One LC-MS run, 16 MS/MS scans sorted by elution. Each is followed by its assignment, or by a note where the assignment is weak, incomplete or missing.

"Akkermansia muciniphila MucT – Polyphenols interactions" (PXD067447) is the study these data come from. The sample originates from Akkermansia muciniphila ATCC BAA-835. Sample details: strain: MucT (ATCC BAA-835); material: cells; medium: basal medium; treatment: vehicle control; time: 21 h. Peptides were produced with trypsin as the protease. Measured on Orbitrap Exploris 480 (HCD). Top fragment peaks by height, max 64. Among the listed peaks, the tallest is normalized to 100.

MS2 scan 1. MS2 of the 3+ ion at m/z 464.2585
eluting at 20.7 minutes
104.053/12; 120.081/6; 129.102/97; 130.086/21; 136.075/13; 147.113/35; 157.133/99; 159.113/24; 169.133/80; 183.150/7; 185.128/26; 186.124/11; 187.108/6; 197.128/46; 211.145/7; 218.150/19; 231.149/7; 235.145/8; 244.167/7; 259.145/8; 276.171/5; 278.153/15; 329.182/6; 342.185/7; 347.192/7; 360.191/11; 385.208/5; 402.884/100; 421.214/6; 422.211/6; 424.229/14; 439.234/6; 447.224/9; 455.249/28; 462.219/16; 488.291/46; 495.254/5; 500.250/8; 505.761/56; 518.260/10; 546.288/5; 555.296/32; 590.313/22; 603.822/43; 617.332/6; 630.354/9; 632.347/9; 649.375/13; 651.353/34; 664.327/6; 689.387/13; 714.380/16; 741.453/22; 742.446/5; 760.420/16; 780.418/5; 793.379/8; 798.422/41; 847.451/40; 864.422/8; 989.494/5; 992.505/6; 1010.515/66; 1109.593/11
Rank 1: ALPVYSAVKDEAK (99%)
From protein: Glycosyl hydrolase family 98 putative carbohydrate-binding module domain-containing protein (Amuc_0026, B2UL84); Residues: 25-37; Measured neutral mass: 1389.754 Da; Specificity: one end was not made by the enzyme; Order not fixed by the main ion series: A1-L2
Explained peaks:
147.113 y1 +K
218.150 y2 +A
347.192 y3 +E
462.219 y4 +D
590.313 y5 +K
689.387 y6 +V
760.420 y7 +A
847.451 y8 +S
424.229 y8(2+)
1010.515 y9 +Y
505.761 y9(2+)
1109.593 y10 +V
555.296 y10(2+)
603.822 y11(2+) +P
402.884 y11(3+)
185.128 b2 +AL
129.102 y1-18
130.086 y1-17
329.182 y3-18
992.505 y9-18
546.288 y10-18(2+)
651.353 y12-18(2+)
157.133 a2
169.133 internal PV-28
183.150 internal LP-28
197.128 internal PV
211.145 internal LP
360.191 internal PVY
447.224 internal PVYS
518.260 internal PVYSA
617.332 internal PVYSAV
136.075 immonium Y

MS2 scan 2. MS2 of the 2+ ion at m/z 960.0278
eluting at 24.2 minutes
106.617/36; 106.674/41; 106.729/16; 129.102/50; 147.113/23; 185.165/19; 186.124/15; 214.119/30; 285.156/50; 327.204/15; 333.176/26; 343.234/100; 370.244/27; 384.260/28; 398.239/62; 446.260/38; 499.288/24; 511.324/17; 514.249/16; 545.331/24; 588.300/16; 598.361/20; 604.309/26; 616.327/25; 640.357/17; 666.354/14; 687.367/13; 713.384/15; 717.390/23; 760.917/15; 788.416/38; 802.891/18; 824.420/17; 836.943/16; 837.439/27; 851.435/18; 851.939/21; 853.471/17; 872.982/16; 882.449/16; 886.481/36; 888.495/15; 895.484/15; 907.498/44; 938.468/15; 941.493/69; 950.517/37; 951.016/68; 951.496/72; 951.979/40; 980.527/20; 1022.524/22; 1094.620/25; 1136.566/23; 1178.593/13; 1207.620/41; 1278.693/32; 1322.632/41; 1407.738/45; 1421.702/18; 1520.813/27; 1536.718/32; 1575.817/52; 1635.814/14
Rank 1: AAAALIEANIRHASGEPVK via the M+1 peak (99%)
From protein: L-fucose isomerase (fucI, B2UN39); Residues: 35-53; Measured neutral mass: 1918.041 Da (M+1 peak); Order not fixed by the main ion series: A8-I10, S14-E16
Explained peaks:
147.113 y1 +K
343.234 y3 +PV
616.327 y6 +SGE
687.367 y7 +A
824.420 y8 +H
980.527 y9 +R
1278.693 y12 +ANI
1407.738 y13 +E
1520.813 y14 +I
760.917 y14(2+)
888.495 y17(2+) +AAL
214.119 b3 +AAA
285.156 b4 +A
398.239 b5 +L
511.324 b6 +I
640.357 b7 +E
1094.620 b11
1575.817 b16
788.416 b16(2+)
836.943 b17(2+) +P
886.481 b18(2+) +V
129.102 y1-18
186.124 a3
370.244 a5
950.517 precursor-18(2+)
951.016 precursor-17(2+)
327.204 internal AAAL
837.439 b17(2+) M+1

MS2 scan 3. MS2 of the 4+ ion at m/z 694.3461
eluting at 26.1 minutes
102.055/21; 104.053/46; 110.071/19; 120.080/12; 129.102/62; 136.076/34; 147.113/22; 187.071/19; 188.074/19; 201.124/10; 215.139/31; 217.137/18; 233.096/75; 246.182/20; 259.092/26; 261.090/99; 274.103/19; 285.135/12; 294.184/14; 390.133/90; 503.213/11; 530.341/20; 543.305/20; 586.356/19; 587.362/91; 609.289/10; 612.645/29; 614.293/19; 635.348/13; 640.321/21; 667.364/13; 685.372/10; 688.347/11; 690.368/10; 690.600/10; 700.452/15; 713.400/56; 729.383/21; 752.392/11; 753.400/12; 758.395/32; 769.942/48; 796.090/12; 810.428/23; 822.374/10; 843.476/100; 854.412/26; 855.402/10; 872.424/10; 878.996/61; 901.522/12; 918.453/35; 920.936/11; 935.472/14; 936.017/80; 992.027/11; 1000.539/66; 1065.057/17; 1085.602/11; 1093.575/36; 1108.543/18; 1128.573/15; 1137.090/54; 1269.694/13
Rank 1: no reliable match
Measured neutral mass: 2773.355 Da

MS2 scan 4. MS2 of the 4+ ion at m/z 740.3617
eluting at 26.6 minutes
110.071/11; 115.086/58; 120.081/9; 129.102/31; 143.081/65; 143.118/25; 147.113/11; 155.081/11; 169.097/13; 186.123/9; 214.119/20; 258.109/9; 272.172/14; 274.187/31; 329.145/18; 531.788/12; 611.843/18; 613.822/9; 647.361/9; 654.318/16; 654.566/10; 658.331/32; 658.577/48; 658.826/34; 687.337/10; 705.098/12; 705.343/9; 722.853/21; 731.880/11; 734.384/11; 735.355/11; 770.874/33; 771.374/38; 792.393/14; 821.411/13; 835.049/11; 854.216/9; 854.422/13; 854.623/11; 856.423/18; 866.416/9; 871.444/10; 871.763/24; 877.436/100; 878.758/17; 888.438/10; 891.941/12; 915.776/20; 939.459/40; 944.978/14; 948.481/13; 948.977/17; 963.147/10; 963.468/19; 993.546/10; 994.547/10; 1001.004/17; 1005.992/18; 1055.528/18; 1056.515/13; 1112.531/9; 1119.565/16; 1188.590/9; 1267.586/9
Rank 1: AAADPASHQVDIALTRNDGTC[Propionamide]FRWSGK (65%); another sequence or form (35%)
Measured neutral mass: 2957.418 Da
Explained peaks:
147.113 y1 +K
1112.531 y9
856.423 y14(2+)
891.941 y15(2+) +A
948.481 y16(2+) +I
1005.992 y17(2+) +D
1119.565 y19(2+) +QV
792.393 y20(3+) +H
821.411 y21(3+) +S
877.436 y23(3+) +PA
915.776 y24(3+) +D
939.459 y25(3+) +A
143.081 b2 +AA
214.119 b3 +A
329.145 b4 +D
129.102 y1-18
722.853 b15-17(2+)
115.086 a2
186.123 a3
169.097 internal PA
258.109 internal AAD
110.071 immonium H
120.081 immonium F
948.977 y16(2+) M+1

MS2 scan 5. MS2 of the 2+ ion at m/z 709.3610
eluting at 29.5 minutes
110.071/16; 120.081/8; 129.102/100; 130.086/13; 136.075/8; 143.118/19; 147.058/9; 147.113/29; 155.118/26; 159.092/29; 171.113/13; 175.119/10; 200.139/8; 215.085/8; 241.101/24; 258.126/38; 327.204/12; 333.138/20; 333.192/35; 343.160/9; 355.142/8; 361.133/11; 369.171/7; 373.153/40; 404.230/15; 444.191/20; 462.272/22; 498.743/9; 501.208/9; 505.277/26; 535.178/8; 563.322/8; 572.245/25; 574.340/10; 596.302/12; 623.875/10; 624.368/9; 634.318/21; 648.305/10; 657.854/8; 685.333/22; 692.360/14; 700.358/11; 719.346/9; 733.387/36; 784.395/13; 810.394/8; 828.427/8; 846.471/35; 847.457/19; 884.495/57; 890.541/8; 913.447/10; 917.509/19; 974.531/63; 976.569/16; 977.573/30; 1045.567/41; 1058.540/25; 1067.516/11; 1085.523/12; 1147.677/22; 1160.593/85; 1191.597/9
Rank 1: [Delta:H(2)C(2)]-CKDAGAIVETAWK (90%)
From protein: UDP-glucose 4-epimerase (Amuc_1125, B2UR66); Residues: 307-319; Measured neutral mass: 1416.707 Da; Order not fixed by the main ion series: C1-K2
Explained peaks:
147.113 y1 +K
333.192 y2 +W
404.230 y3 +A
505.277 y4 +T
634.318 y5 +E
733.387 y6 +V
846.471 y7 +I
917.509 y8 +A
974.531 y9 +G
1045.567 y10 +A
1160.593 y11 +D
258.126 b2 +[Delta:H(2)C(2)]-CK
373.153 b3 +D
444.191 b4 +A
501.208 b5 +G
572.245 b6 +A
685.333 b7 +I
784.395 b8 +V
913.447 b9 +E
1085.523 b11 +TA
129.102 y1-18
130.086 y1-17
241.101 b2-17
355.142 b3-18
498.743 b10-18(2+)
1067.516 b11-18
700.358 precursor-18(2+)
159.092 immonium W

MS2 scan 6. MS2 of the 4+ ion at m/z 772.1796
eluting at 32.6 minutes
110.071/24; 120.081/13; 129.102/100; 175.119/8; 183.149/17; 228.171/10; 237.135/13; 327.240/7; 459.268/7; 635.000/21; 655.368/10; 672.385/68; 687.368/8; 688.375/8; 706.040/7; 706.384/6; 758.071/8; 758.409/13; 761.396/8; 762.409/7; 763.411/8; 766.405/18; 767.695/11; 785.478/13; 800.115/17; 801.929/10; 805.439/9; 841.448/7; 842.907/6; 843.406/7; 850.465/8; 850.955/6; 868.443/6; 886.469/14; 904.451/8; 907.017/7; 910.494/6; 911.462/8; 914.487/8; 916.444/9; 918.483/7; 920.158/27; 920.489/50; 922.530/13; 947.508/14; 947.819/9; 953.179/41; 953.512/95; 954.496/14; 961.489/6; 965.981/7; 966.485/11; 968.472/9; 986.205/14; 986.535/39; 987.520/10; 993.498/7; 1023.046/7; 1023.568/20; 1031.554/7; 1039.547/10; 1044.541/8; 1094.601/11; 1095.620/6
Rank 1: KVVTGSDIPRPDLFISAGHATHIPLICAR via the M+1 peak (99%)
From protein: Nucleoside-diphosphate sugar epimerase (Amuc_0441, B2UNG7); Residues: 48-76; Measured neutral mass: 3084.689 Da (M+1 peak); Order not fixed by the main ion series: G5-D7, P9-D12, L13-F14, I15-H19, P24-A28
Explained peaks:
175.119 y1 +R
672.385 y6
785.478 y7 +I
922.530 y8 +H
1023.568 y9 +T
1094.601 y10 +A
910.494 y17(2+)
762.409 y21(3+)
800.115 y22(3+) +I
886.469 y25(3+) +GSD
920.158 y26(3+) +T
953.179 y27(3+) +V
986.205 y28(3+) +V
228.171 b2 +KV
327.240 b3 +V
687.368 b7
763.411 b14(2+)
1031.554 b20(2+)
655.368 y6-17
987.520 b19-17(2+)
1023.046 b20-17(2+)
110.071 immonium H
120.081 immonium F
688.375 b7 M+1
920.489 y26(3+) M+1
953.512 y27(3+) M+1
986.535 y28(3+) M+1

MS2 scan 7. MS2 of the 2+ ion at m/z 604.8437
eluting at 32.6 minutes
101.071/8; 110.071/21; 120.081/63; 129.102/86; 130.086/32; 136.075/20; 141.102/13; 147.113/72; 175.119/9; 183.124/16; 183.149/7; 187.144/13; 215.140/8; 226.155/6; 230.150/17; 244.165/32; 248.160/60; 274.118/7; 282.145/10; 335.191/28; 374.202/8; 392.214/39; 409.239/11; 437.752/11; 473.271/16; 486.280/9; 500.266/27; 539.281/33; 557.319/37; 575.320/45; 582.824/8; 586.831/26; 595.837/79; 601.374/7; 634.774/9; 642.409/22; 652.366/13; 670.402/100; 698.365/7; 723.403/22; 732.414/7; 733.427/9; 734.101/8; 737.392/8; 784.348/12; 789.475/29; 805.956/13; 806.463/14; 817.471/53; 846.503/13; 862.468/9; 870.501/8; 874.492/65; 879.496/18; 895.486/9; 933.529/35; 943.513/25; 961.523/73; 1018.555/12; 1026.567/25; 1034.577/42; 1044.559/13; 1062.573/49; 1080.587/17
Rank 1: [Delta:H(2)C(2)]-RFGVALFGSTK (90%)
From protein: Small ribosomal subunit protein uS4 (rpsD, B2UNG3); Residues: 14-24; Measured neutral mass: 1207.673 Da; Order not fixed by the main ion series: G3-V4
Explained peaks:
147.113 y1 +K
248.160 y2 +T
335.191 y3 +S
392.214 y4 +G
539.281 y5 +F
652.366 y6 +L
723.403 y7 +A
879.496 y9 +GV
1026.567 y10 +F
183.124 b1 +[Delta:H(2)C(2)]-R
486.280 b4 +FGV
557.319 b5 +A
670.402 b6 +L
817.471 b7 +F
409.239 b7(2+)
874.492 b8 +G
437.752 b8(2+)
961.523 b9 +S
1062.573 b10 +T
129.102 y1-18
130.086 y1-17
230.150 y2-18
374.202 y4-18
862.468 y9-17
943.513 b9-18
1044.559 b10-18
642.409 a6
789.475 a7
846.503 a8
933.529 a9
1034.577 a10
595.837 precursor-18(2+)
120.081 immonium F

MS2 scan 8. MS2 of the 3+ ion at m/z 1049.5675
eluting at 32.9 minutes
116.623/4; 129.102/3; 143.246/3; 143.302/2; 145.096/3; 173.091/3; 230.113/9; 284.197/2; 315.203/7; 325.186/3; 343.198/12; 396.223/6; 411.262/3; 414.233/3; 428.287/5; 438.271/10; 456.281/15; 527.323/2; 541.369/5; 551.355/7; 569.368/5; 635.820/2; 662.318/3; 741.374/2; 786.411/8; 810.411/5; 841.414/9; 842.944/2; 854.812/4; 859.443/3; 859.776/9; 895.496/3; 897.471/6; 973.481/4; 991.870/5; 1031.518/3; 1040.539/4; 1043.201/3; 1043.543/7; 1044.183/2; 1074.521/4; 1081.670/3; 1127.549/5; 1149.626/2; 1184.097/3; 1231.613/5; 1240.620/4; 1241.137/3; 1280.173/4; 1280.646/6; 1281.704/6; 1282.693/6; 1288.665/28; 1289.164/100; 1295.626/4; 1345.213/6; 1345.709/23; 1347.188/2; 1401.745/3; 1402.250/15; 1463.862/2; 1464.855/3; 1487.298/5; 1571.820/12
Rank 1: TAGLLLPLLSARQ[Deamidated]EPPKEQEYPQSRPEP via the M+1 peak (75%); TAGLLLPLLSARQEPPKEQEYPQSRPEP via the M+2 peak (10%); another sequence or form (15%)
The 1 Da shift has two readings: isotope or deamidation.
From protein: Uncharacterized protein (Amuc_0940, B2UQN7); Residues: 422-449; Measured neutral mass: 3145.681 Da (M+1 peak)
Explained peaks (first sequence):
810.411 y7
973.481 y8 +Y
841.414 y14(2+)
1127.549 y19(2+)
1184.097 y20(2+) +L
1240.620 y21(2+) +L
1289.164 y22(2+) +P
1345.709 y23(2+) +L
1402.250 y24(2+) +L
1487.298 y26(2+) +GL
991.870 y26(3+)
173.091 b2 +TA
230.113 b3 +G
343.198 b4 +L
456.281 b5 +L
569.368 b6 +L
1464.855 b14
1231.613 y21-18(2+)
1280.173 y22-18(2+)
1280.646 y22-17(2+)
325.186 b4-18
438.271 b5-18
551.355 b6-18
145.096 a2
315.203 a4
428.287 a5
1043.201 precursor-18(3+)
1043.543 precursor-17(3+)
284.197 internal GLL
411.262 internal PLLS

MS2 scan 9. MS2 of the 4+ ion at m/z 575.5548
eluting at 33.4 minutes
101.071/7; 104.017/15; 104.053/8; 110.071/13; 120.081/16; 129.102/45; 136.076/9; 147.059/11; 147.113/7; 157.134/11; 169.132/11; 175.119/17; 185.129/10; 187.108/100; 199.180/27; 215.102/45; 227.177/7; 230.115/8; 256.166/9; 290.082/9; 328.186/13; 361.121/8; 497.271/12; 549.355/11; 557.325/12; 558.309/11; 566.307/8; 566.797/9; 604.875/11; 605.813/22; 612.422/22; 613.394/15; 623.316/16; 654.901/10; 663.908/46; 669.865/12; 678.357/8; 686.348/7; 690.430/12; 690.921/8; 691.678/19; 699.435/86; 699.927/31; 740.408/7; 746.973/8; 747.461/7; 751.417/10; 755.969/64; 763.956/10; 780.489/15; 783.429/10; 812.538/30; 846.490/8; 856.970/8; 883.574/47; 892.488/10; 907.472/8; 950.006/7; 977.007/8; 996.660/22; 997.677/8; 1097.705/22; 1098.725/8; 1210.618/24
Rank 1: LLC[Propionamide]DAFNLKPTNFKEFTAR (85%); another sequence or form (15%)
From protein: DNA polymerase III, delta subunit (Amuc_0811, B2UQA9); Residues: 295-313; Measured neutral mass: 2298.190 Da; Order not fixed by the main ion series: N7-L8, P10-F13, E15-F16, T17-A18
Explained peaks:
175.119 y1 +R
623.316 y5
751.417 y6 +K
1210.618 y10
605.813 y10(2+)
669.865 y11(2+) +K
783.429 y13(2+) +NL
856.970 y14(2+) +F
892.488 y15(2+) +A
950.006 y16(2+) +D
691.678 y17(3+) +C[Propionamide]
227.177 b2 +LL
977.007 b16(2+)
199.180 a2
120.081 immonium F

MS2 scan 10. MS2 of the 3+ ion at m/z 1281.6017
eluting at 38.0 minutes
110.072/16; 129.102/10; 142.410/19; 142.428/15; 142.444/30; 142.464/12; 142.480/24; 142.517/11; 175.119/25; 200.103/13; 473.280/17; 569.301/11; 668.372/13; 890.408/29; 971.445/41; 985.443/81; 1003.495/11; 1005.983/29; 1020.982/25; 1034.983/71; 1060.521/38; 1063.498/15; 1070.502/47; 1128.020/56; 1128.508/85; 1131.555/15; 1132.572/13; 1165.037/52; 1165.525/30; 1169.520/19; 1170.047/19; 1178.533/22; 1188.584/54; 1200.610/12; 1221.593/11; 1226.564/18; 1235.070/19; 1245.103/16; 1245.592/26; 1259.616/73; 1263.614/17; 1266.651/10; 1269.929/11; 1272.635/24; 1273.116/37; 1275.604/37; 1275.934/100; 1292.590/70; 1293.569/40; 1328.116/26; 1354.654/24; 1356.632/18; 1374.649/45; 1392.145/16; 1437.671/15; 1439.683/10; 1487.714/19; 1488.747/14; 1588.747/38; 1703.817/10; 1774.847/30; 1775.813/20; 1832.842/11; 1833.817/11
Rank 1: AQGGIAAVWDRNDSFEDHVADTLDAGAGLC[Propionamide]NEQAVR (70%); another sequence or form (30%)
Measured neutral mass: 3841.783 Da
Explained peaks:
175.119 y1 +R
473.280 y4 +QAV
890.408 y7 +C[Propionamide]NE
1003.495 y8 +L
1060.521 y9 +G
1131.555 y10 +A
1188.584 y11 +G
1259.616 y12 +A
1374.649 y13 +D
1487.714 y14 +L
1703.817 y16 +DT
1774.847 y17 +A
1005.983 y19(2+) +HV
1063.498 y20(2+) +D
1437.671 y26(2+)
200.103 b2 +AQ
569.301 b7
668.372 b8 +V
1354.654 b13
1588.747 b15 +SF
1832.842 b17 +ED
985.443 b18(2+) +H
1034.983 b19(2+) +V
1070.502 b20(2+) +A
1128.020 b21(2+) +D
1178.533 b22(2+) +T
1235.070 b23(2+) +L
1292.590 b24(2+) +D
1328.116 b25(2+) +A
1356.632 b26(2+) +G
1392.145 b27(2+) +A
1293.569 y24-18(2+)
1221.593 b12-18
1169.520 b22-18(2+)
1226.564 b23-17(2+)
1275.604 precursor-18(3+)
1275.934 precursor-17(3+)
110.072 immonium H

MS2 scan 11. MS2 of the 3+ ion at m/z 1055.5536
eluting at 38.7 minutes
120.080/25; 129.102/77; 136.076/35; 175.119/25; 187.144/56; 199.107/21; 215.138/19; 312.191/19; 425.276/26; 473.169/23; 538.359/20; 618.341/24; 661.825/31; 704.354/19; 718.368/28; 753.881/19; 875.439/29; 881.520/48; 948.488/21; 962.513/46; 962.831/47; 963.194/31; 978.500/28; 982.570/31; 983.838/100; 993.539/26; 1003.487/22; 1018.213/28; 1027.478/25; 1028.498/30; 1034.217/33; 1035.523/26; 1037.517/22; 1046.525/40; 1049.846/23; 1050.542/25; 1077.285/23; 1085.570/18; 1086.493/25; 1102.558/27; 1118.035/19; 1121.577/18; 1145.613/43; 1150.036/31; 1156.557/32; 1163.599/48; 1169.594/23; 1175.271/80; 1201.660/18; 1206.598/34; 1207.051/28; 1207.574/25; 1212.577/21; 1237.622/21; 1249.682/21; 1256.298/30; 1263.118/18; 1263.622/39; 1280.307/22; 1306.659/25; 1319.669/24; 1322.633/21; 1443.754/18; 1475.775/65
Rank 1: TIPTLLIIKDGEIMDTM[Oxidation]VGASSKDAIMQR via the M+1 peak (45%); TIPTLLIIKDGEIM[Oxidation]DTMVGASSKDAIMQR via the M+1 peak (40%)
These differ only in where the modification sits.
From protein: Thioredoxin (Amuc_0691, B2UPZ3); Residues: 72-100; Measured neutral mass: 3163.639 Da (M+1 peak)
Explained peaks (first sequence):
175.119 y1 +R
618.341 y5
948.488 y8 +SKD
1035.523 y9 +S
1163.599 y11 +GA
1028.498 y19(2+)
1150.036 y21(2+) +KD
1206.598 y22(2+) +I
1263.118 y23(2+) +I
1319.669 y24(2+) +L
983.838 y27(3+) +PTL
215.138 b2 +TI
312.191 b3 +P
1118.035 y21-64(2+)
187.144 a2
1263.622 y23(2+) M+1

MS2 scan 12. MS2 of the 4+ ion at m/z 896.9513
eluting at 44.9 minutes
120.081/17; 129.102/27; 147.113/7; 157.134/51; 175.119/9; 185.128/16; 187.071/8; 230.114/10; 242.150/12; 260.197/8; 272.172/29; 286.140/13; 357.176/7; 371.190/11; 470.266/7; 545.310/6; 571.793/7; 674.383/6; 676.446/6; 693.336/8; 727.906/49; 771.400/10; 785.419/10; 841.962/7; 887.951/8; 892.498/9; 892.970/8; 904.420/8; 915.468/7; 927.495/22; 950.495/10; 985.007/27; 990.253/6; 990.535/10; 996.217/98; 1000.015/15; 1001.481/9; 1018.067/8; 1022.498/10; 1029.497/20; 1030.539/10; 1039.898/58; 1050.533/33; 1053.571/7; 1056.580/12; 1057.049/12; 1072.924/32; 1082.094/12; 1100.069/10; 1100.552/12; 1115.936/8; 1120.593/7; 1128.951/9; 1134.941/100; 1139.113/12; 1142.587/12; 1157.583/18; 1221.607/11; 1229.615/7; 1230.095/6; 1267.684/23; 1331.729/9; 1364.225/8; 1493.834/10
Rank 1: TSCERIVDPVSGEVIVDINDLINEKQAEQLEK via the M+1 peak (80%); another sequence or form (20%)
Measured neutral mass: 3583.776 Da (M+1 peak)
Explained peaks:
147.113 y1 +K
892.970 y15(2+)
950.495 y16(2+) +D
1000.015 y17(2+) +V
1056.580 y18(2+) +I
904.420 b8
1001.481 b9 +P
1100.552 b10 +V
129.102 y1-18

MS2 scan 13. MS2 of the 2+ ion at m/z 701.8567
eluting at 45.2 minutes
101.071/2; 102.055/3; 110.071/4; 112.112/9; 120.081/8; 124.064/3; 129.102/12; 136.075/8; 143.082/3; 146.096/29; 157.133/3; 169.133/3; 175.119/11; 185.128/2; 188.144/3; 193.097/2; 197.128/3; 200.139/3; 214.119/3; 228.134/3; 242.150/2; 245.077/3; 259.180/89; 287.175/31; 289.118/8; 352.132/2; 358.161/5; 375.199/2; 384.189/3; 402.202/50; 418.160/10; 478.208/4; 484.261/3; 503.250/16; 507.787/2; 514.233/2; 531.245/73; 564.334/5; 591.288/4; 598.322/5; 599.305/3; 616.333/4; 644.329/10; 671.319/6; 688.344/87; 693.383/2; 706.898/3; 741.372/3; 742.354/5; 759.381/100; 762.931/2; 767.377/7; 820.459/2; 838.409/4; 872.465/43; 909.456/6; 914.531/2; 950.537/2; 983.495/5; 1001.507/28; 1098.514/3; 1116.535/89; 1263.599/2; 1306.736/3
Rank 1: [Delta:H(2)C(2)]-LFDEIAPLCAER (90%)
From protein: Large ribosomal subunit protein bL17 (rplQ, B2UL54); Residues: 79-90; Measured neutral mass: 1401.699 Da; Order not fixed by the main ion series: A10-E11
Explained peaks:
175.119 y1 +R
375.199 y3 +AE
478.208 y4 +C
591.288 y5 +L
688.344 y6 +P
759.381 y7 +A
872.465 y8 +I
1001.507 y9 +E
1116.535 y10 +D
1263.599 y11 +F
287.175 b2 +[Delta:H(2)C(2)]-LF
402.202 b3 +D
531.245 b4 +E
644.329 b5 +I
671.319 y6-17
741.372 y7-18
742.354 y7-17
983.495 y9-18
1098.514 y10-18
384.189 b3-18
112.112 a1
259.180 a2
503.250 a4
616.333 a5
157.133 internal IA-28
185.128 internal IA
245.077 internal DE
358.161 internal DEI
514.233 internal PLCAE
102.055 immonium E
120.081 immonium F

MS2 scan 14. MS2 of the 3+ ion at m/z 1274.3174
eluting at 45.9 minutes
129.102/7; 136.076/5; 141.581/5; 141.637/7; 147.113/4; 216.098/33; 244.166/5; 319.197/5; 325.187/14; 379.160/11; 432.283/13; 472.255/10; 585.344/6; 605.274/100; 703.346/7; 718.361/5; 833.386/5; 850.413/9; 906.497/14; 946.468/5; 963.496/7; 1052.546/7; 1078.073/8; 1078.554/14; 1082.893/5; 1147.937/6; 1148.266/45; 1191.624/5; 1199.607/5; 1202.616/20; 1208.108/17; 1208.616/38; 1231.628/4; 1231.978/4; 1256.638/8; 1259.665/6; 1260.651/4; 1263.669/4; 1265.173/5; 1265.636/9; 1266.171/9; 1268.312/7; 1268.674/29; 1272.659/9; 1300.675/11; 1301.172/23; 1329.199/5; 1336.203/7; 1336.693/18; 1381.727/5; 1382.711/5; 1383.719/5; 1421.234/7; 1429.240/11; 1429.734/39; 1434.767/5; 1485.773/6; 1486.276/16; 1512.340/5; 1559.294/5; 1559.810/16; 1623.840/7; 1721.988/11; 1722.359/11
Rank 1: TNYPVQFIWAGKPYPMDHGAIEIFNRLN[Deamidated]DLTAK (45%); TNYPVQFIWAGKPYPMDHGAIEIFN[Deamidated]RLNDLTAK (40%); another sequence or form (15%)
From protein: Alpha-glucan phosphorylase (Amuc_0235, B2UMC9); Residues: 381-413; Measured neutral mass: 3819.930 Da
Explained peaks (first sequence):
147.113 y1 +K
319.197 y3 +TA
432.283 y4 +L
1434.767 y12
1078.554 y19(2+)
1208.616 y21(2+) +PY
1272.659 y22(2+) +K
1301.172 y23(2+) +G
1336.693 y24(2+) +A
1429.734 y25(2+) +W
1486.276 y26(2+) +I
1559.810 y27(2+) +F
1623.840 y28(2+) +Q
1148.266 y30(3+) +PV
216.098 b2 +TN
379.160 b3 +Y
703.346 b6 +PVQ
850.413 b7 +F
963.496 b8 +I
129.102 y1-18
1199.607 y21-18(2+)
1263.669 y22-18(2+)
1421.234 y25-17(2+)
833.386 b7-17
946.468 b8-17
1202.616 b10-18
1485.773 b13-17
1268.312 precursor-18(3+)
325.187 internal PVQ
472.255 internal PVQF
585.344 internal PVQFI
136.076 immonium Y

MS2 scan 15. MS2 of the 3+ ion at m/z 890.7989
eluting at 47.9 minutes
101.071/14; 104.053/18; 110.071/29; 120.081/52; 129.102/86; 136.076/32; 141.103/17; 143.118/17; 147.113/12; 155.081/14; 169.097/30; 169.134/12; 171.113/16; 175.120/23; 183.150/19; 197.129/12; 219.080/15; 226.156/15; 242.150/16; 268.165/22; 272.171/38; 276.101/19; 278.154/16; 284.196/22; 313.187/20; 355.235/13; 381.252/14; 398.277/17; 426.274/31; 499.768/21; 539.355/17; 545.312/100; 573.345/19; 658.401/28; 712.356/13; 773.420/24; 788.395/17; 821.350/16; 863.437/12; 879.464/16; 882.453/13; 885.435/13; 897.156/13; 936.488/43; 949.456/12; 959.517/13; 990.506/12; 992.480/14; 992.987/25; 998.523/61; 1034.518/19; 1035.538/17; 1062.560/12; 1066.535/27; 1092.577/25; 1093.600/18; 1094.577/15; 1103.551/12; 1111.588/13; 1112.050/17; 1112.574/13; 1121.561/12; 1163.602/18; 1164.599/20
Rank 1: LGIAALFPKEMGMM[Oxidation]AGVYDIPGIMK via the M+1 peak (40%); LGIAALFPKEMGM[Oxidation]MAGVYDIPGIMK via the M+1 peak (35%); LGIAALFPKEM[Oxidation]GMMAGVYDIPGIMK via the M+1 peak (25%)
These differ only in where the modification sits.
From protein: Uncharacterized protein (Amuc_0513, B2UNY1); Residues: 63-87; Measured neutral mass: 2669.375 Da (M+1 peak)
Explained peaks (first sequence):
147.113 y1 +K
278.154 y2 +M
545.312 y5 +PGI
658.401 y6 +I
773.420 y7 +D
936.488 y8 +Y
1092.577 y10 +GV
1163.602 y11 +A
992.480 y18(2+)
171.113 b2 +LG
284.196 b3 +I
355.235 b4 +A
426.274 b5 +A
539.355 b6 +L
129.102 y1-18
143.118 a2
398.277 a5
242.150 internal GIA
268.165 internal IPG
276.101 internal M[Oxidation]AG
313.187 internal GIAA
381.252 internal IPGI
104.053 immonium M
120.081 immonium F
136.076 immonium Y
992.987 y18(2+) M+1
1164.599 y11 M+1

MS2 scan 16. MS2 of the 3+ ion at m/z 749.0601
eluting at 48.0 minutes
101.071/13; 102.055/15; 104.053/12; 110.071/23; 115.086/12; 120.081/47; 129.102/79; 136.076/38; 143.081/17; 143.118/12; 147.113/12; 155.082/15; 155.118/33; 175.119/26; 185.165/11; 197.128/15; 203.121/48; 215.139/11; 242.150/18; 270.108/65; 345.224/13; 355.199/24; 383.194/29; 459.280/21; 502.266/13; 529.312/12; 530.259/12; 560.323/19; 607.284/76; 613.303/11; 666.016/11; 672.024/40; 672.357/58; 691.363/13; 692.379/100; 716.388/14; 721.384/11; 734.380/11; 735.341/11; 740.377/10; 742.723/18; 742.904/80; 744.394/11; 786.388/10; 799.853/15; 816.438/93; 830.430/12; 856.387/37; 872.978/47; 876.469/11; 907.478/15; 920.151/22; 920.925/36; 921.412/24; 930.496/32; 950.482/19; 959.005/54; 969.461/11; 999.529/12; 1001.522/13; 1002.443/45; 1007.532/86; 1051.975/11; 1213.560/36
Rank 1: VMPGDLFTPIVNLCAVDQRR via the M+1 peak (90%)
From protein: Glycosyl transferase family 51 (Amuc_1241, B2URI1); Residues: 376-395; Measured neutral mass: 2244.158 Da (M+1 peak); Order not fixed by the main ion series: V1-M2, P9-D17, Q18-R19
Explained peaks:
175.119 y1 +R
459.280 y3 +QR
692.379 y12(2+)
742.904 y13(2+) +T
816.438 y14(2+) +F
872.978 y15(2+) +L
930.496 y16(2+) +D
959.005 y17(2+) +G
1007.532 y18(2+) +P
672.024 y18(3+)
613.303 b6
950.482 y17-17(2+)
203.121 a2
742.723 precursor-18(3+)
270.108 internal PGD
383.194 internal PGDL
530.259 internal PGDLF
101.071 immonium Q
104.053 immonium M
120.081 immonium F
672.357 y18(3+) M+1